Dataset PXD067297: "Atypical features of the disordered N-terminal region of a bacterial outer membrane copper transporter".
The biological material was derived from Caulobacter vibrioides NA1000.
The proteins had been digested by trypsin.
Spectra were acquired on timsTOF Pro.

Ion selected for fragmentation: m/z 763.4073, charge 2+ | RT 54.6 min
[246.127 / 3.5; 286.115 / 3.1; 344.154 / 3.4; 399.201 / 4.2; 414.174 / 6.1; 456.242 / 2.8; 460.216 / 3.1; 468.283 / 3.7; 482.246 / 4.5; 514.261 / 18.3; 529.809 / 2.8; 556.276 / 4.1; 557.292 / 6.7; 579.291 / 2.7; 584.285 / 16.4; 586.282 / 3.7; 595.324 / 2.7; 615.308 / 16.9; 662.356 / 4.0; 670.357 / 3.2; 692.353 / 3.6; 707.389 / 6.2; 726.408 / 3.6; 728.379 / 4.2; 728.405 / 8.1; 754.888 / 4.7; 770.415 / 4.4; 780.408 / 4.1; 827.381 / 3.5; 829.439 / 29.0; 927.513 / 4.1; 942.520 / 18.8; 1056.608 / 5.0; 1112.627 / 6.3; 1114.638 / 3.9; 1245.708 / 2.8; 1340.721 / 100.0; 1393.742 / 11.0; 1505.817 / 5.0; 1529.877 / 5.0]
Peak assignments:
344.154 → y3
514.261 → y5
584.285 → b7
615.308 → y6
754.888 → parent-NH3++
780.408 → b9-H2O
829.439 → y8
942.520 → y9
1112.627 → y11
1340.721 → y13
1393.742 → y14-H2O
Assignment: GGAPMGLLTLTGLTSH
Confidence: 99%
Not ruled out: none found
Modifications: none
Explained intensity: 66%
Bonds covered: 7 of 15
Taxon: Caulobacter vibrioides
Neutral mass: 1524.800 Da
Specificity: one end was not made by the enzyme